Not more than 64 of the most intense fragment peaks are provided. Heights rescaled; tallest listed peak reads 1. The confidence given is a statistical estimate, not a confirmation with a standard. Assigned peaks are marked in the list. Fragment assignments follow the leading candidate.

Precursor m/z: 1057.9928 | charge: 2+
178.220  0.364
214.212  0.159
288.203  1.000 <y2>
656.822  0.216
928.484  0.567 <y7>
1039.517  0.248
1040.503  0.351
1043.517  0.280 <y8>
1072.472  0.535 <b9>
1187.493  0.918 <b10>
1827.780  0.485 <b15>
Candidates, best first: {"SMNLRPEEDDIPWEDLR": 0.60}
Observed mass: 2113.971 Da

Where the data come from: The sample comes from Homo sapiens. Sample conditions: material: retinal pigment epithelium, organelle-enriched fraction; clinical group: early AMD (Minnesota Grading System stage 2). Protein cleavage by trypsin. Source instrument: Orbitrap Fusion Lumos.